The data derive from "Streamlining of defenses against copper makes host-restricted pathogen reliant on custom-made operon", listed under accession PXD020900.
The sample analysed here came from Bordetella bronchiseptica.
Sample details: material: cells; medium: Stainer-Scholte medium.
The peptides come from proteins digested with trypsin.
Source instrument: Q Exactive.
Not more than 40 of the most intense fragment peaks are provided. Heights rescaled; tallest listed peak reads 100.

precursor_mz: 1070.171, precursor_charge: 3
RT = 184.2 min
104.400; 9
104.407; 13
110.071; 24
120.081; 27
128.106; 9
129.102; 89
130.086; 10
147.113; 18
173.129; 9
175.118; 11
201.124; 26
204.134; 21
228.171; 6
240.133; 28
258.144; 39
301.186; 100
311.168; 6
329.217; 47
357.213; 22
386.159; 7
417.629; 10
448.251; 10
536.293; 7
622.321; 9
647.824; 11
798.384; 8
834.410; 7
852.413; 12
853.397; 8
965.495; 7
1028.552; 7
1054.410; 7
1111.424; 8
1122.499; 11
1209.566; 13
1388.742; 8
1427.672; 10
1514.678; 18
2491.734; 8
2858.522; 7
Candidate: VTGVKPGFNQHEEN[Deamidated]GVSAFEDITESSFPGK
Posterior probability: 90%
Chemical formula: C141H210N36O50 | Explained intensity: 83% | Bonds covered: 16 of 29 | Source protein: Alkyl hydroperoxide reductase C (L490_3592, A0ABR4RPL5) | Location: 13-42 | Stretches of unproven order: V1-T2, K5-Q10, H11-E12, E13-G15, A18-F19, E20-D21, T23-E24
What each peak is: y1+ at 147.11; y2+ at 204.13; y3+ at 301.19; y4+ at 448.25; y6+ at 622.32; y8+ at 852.41; y9+ at 965.50; y11+ at 1209.57; y13+ at 1427.67; y14+ at 1514.68; b2+ at 201.12; b3+ at 258.14; b4+ at 357.21; b10+ at 1028.55; b12++ at 647.82; b15++ at 798.38; b21++ at 1122.50; y1-H2O+ at 129.10; y1-NH3+ at 130.09; y8-H2O+ at 834.41; b3-H2O+ at 240.13; a2+ at 173.13; a4+ at 329.22; int(VK) at 228.17; Imm-H at 110.07; Imm-F at 120.08